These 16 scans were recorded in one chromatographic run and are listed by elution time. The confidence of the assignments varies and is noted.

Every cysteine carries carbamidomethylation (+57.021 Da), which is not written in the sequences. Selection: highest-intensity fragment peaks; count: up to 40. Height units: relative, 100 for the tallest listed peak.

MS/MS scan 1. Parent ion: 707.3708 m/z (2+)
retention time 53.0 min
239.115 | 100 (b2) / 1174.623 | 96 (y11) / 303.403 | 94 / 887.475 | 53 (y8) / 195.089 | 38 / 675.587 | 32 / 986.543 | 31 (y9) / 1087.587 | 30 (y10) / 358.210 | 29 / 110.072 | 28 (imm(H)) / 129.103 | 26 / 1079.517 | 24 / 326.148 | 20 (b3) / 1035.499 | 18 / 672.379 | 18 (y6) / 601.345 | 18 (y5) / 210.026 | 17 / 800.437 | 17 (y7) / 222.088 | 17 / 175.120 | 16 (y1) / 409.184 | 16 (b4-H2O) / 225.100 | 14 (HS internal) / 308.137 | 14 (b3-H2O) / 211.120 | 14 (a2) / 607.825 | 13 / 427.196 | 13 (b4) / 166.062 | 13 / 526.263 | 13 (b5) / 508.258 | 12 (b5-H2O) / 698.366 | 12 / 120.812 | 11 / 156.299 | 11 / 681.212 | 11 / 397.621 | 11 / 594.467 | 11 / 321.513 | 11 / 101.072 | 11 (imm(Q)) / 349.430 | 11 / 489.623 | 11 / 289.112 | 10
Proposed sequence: THSTVSQAIQQGR as its M+1 isotope (confidence 0.99)
Modified residues: none | Explained intensity: 55%

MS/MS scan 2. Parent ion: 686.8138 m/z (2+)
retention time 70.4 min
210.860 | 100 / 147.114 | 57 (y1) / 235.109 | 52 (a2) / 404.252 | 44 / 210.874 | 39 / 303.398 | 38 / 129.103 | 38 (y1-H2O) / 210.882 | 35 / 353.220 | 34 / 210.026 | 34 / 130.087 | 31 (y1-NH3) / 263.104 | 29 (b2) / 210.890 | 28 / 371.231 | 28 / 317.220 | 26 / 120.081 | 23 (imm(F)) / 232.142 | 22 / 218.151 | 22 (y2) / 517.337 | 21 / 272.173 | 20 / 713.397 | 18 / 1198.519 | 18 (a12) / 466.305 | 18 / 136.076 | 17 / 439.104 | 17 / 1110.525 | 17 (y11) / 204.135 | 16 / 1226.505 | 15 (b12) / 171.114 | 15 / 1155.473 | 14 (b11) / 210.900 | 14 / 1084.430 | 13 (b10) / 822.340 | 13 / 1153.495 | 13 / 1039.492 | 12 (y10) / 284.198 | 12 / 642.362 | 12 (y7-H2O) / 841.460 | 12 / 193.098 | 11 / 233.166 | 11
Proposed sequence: DFANNELSGNAAK and a sodium ion in place of a proton (+21.982 Da), position not fixed by the fragments (confidence 0.40)

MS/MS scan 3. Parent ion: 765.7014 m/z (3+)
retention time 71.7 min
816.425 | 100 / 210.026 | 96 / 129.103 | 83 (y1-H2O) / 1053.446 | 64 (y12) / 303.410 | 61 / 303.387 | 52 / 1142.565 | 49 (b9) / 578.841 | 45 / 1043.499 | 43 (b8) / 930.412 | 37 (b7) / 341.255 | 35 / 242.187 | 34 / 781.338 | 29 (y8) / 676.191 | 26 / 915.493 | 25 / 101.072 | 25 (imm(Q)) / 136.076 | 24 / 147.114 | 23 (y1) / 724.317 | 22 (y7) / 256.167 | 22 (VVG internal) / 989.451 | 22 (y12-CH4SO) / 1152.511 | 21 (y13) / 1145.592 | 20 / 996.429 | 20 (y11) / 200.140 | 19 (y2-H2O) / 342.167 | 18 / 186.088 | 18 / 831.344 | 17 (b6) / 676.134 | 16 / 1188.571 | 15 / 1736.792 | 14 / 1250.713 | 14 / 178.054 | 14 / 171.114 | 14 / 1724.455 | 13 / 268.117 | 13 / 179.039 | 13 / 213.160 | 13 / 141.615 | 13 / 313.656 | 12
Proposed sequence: ERQECQVLVVGGGTGGCAM(ox)AAK as its M+1 isotope (confidence 0.90)
Modified residues: oxidation on M19 | Explained intensity: 41%

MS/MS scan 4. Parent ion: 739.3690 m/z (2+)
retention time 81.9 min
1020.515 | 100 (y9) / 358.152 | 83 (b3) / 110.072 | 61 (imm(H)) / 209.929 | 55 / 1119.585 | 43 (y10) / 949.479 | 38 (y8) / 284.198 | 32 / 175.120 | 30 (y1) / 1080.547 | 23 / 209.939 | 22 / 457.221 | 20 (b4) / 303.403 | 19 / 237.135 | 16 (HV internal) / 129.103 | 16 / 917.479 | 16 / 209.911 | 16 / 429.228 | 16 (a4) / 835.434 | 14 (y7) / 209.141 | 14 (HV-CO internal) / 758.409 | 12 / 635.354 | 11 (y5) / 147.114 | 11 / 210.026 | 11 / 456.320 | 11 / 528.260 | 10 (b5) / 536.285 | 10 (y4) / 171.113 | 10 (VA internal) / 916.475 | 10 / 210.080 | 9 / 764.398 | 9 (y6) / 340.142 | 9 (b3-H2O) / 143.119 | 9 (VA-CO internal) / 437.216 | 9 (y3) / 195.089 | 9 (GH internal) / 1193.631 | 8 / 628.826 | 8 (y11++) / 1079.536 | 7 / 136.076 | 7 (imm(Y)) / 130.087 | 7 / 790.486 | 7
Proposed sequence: YGHVANAEVVFDR as its M+1 isotope (confidence 0.99)
Modified residues: none | Explained intensity: 65%

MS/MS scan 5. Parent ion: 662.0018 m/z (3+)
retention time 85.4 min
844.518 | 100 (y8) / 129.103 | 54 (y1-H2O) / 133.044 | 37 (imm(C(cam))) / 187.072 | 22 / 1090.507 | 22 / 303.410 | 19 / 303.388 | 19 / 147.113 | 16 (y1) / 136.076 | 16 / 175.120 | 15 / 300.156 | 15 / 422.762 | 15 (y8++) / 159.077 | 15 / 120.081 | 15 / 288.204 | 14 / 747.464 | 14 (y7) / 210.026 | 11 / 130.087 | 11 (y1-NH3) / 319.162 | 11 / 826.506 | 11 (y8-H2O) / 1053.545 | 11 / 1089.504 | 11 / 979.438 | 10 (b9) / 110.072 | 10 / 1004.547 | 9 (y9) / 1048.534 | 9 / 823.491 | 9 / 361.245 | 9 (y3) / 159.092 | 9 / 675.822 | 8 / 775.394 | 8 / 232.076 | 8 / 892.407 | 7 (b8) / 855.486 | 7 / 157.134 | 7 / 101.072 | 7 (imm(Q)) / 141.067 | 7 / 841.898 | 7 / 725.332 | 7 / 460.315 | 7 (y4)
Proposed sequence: LKMQGSCSSCPSSIVTLK as its M+1 isotope (confidence 0.90)
Modified residues: only the fixed ones | Explained intensity: 50%

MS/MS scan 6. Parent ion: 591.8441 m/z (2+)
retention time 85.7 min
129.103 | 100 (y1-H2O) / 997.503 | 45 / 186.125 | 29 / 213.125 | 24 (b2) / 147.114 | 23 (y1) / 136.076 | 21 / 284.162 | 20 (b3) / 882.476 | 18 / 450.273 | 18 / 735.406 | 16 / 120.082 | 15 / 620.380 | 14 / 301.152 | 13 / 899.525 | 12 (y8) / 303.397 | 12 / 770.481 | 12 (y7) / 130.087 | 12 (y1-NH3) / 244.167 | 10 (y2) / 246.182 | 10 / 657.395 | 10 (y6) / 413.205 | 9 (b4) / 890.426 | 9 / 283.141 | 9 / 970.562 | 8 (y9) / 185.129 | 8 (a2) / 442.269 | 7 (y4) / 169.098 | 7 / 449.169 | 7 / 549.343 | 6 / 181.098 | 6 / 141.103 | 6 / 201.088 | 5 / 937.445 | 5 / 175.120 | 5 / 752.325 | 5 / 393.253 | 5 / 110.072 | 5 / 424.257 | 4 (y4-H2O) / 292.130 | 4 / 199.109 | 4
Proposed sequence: (fo)-ALAELSKPTPK (confidence 0.85)
Modified residues: formylation on the N-terminus | Explained intensity: 46%

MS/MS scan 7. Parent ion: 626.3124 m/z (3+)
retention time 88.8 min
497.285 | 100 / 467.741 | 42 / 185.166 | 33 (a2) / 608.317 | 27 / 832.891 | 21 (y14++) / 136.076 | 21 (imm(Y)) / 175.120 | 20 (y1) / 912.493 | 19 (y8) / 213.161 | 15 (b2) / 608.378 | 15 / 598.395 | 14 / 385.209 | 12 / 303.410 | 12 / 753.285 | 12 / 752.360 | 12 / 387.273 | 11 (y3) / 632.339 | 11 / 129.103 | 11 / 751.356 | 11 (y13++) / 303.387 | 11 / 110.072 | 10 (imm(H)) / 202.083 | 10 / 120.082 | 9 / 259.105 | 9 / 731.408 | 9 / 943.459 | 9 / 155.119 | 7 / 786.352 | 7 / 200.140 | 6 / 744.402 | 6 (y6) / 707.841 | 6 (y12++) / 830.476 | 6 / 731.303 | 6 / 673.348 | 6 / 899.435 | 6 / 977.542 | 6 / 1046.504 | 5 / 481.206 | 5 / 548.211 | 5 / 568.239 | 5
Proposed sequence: VLYSHLDDPANQDIVR with a sodium ion in place of a proton (+21.982 Da); the site is not settled (confidence 0.40)

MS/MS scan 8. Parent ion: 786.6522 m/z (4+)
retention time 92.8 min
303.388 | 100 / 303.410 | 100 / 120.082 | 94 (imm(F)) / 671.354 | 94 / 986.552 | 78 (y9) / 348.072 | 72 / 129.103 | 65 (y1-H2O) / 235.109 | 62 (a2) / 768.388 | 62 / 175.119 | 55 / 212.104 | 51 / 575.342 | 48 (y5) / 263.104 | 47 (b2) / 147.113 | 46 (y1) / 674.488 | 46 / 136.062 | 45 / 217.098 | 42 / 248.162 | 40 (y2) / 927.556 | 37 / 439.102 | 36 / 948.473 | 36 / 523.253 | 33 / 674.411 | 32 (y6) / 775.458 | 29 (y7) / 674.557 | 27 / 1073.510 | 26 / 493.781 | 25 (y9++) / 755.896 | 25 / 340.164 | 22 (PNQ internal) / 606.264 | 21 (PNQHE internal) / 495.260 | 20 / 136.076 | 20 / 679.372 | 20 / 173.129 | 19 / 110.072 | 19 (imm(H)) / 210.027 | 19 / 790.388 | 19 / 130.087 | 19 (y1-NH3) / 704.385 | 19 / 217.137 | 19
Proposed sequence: FDPNQHEALFQKEDKTVEPNTVVEVTK as its M+1 isotope (confidence 0.85)
Modified residues: none | Explained intensity: 38%

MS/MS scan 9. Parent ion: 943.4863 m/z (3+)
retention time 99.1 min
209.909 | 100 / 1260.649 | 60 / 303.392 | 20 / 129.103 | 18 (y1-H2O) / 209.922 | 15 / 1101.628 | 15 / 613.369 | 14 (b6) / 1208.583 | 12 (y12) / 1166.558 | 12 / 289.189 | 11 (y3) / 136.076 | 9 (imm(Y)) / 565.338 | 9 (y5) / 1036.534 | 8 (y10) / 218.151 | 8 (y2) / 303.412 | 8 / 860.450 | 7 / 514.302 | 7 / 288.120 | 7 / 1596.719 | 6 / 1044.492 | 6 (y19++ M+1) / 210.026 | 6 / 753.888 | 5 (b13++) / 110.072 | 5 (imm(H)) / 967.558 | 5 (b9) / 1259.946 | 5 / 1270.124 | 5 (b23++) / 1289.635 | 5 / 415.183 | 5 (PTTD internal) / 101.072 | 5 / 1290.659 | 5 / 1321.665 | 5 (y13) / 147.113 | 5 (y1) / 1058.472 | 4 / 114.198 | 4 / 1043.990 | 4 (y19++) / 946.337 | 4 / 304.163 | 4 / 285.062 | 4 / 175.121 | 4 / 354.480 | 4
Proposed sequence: SGLKNLKPEECLHIGDGPTTDYLAAK as its M+1 isotope (confidence 0.90)
Modified residues: only the fixed ones | Explained intensity: 30%

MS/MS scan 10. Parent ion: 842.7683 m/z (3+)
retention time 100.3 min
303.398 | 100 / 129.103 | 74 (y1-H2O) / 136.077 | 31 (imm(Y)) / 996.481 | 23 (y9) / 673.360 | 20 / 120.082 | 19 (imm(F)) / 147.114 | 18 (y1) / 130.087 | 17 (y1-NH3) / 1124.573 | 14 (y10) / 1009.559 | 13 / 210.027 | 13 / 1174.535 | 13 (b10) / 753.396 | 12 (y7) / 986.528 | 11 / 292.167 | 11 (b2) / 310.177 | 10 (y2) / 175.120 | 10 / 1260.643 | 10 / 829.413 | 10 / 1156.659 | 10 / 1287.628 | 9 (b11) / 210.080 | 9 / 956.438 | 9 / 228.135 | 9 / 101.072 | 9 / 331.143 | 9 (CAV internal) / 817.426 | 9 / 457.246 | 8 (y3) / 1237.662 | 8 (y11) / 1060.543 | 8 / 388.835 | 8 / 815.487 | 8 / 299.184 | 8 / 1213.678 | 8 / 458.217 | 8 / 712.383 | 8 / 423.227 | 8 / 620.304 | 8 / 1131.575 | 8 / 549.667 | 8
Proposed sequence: YKNTAHCAVEILKNEGPAAFYK as its M+2 isotope (confidence 0.90)
Modified residues: only the fixed ones | Explained intensity: 46%

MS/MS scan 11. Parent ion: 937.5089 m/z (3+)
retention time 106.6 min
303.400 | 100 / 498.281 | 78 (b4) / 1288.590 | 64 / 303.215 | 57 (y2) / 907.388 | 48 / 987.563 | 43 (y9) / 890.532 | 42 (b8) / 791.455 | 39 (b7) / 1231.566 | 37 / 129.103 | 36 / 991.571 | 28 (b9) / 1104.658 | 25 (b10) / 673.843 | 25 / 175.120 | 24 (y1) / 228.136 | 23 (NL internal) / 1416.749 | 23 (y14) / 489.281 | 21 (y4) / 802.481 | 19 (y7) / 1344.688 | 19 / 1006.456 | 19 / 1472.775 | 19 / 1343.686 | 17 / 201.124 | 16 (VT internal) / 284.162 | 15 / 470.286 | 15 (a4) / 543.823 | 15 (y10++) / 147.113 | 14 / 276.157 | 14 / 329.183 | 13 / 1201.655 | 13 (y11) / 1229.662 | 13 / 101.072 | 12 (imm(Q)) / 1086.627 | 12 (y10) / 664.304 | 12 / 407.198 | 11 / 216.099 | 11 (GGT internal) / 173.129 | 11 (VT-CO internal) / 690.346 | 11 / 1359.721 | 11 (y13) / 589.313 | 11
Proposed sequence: RNNLPPVVTLCQGGTDVGQTLVADKR as its M+2 isotope (confidence 0.98)
Modified residues: only the fixed ones | Explained intensity: 52%

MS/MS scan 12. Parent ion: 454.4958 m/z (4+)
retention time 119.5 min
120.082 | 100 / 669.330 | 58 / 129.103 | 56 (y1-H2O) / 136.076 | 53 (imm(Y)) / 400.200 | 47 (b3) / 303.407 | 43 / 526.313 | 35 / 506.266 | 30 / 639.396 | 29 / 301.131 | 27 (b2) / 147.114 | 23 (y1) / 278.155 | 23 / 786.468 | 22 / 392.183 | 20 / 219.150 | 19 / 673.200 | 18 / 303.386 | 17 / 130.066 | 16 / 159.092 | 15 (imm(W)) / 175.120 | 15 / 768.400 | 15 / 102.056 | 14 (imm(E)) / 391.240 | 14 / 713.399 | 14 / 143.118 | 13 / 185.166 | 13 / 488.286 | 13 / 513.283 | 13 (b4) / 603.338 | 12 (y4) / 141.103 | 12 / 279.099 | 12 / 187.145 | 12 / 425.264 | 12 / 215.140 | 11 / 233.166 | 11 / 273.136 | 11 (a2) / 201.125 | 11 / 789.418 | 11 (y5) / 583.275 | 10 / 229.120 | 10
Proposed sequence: NWVIVEGLNWHYRK as its M+1 isotope (confidence 0.90)
Modified residues: none | Explained intensity: 31%

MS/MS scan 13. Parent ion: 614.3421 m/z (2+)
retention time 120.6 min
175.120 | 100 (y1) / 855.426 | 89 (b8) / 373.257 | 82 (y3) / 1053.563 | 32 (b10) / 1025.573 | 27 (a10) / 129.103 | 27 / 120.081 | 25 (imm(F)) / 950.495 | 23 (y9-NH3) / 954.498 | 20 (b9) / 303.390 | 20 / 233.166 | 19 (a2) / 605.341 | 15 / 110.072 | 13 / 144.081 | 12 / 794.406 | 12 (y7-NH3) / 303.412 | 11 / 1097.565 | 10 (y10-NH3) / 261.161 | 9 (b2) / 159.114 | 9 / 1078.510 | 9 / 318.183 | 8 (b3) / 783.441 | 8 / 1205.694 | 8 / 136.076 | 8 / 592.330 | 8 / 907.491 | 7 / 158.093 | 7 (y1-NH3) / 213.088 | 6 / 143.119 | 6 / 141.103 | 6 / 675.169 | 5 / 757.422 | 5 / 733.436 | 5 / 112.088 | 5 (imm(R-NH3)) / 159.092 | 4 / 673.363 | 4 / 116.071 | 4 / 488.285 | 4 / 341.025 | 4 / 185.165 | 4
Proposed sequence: LFGVSTLDVVR with a sodium ion in place of a proton (+21.982 Da); the site is not settled (confidence 0.90)

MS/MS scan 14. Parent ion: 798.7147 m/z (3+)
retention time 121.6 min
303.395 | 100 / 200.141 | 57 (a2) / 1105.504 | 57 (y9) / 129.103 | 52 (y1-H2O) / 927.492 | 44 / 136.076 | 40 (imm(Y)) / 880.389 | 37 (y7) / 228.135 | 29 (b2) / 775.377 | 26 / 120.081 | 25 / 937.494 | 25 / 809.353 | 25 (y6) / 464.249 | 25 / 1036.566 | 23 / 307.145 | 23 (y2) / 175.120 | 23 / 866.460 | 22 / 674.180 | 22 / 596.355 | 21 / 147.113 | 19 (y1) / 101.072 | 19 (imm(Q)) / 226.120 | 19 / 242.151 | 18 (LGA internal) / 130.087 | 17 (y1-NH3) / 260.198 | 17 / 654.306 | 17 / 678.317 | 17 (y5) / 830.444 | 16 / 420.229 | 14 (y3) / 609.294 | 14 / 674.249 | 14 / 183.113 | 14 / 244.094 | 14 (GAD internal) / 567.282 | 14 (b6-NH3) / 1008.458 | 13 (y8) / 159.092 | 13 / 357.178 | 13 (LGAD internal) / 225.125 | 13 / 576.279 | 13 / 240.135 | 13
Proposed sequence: NLGADLVVDYNNPQAMEELCK as its M+1 isotope (confidence 0.90)
Modified residues: only the fixed ones | Explained intensity: 48%

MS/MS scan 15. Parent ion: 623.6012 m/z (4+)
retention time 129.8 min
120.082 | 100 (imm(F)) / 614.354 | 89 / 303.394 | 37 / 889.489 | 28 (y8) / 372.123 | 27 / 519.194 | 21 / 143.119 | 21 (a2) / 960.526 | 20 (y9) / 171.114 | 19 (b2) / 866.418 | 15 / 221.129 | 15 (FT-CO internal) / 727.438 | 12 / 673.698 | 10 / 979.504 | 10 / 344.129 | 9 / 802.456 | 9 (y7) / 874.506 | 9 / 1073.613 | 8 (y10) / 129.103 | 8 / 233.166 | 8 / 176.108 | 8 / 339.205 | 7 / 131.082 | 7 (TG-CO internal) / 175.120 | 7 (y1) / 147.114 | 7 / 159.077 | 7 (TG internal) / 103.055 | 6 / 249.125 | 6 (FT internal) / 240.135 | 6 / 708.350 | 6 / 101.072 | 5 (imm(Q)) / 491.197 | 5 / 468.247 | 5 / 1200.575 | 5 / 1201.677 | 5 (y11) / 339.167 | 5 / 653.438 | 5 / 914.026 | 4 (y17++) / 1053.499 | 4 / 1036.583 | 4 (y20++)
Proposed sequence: VAFTGSTDVGKLIQLASGNTNLKR as its M+1 isotope (confidence 0.90)
Modified residues: none | Explained intensity: 45%

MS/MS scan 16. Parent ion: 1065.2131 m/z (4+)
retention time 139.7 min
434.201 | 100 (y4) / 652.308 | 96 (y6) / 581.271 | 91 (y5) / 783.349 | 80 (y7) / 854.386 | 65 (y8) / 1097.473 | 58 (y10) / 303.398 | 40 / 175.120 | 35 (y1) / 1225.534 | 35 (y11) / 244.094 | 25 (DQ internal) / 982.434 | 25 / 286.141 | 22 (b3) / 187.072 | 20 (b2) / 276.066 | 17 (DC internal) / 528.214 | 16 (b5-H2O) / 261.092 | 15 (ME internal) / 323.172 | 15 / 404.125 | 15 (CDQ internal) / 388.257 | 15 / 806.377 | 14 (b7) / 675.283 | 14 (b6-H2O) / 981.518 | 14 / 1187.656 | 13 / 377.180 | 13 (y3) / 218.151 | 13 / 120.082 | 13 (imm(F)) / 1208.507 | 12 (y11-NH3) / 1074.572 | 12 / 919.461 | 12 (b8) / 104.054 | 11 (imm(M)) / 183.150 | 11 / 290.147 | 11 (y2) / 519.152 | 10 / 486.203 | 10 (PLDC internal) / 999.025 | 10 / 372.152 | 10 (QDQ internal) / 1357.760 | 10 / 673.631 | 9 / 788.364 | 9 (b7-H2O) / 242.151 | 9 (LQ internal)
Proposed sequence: EGVMEFLLMNHPLDCPICDQGGECDLQDQAMAFGSDR as its M+2 isotope (confidence 0.85)
Modified residues: only the fixed ones | Explained intensity: 81%

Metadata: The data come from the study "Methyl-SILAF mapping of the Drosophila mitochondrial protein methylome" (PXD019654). Organism(s): Drosophila melanogaster. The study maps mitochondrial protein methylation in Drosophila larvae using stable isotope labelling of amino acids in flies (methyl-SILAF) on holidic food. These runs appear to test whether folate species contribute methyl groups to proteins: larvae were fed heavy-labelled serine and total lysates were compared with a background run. The proteins underwent trypsin digestion. Note that fragmentation was by HCD.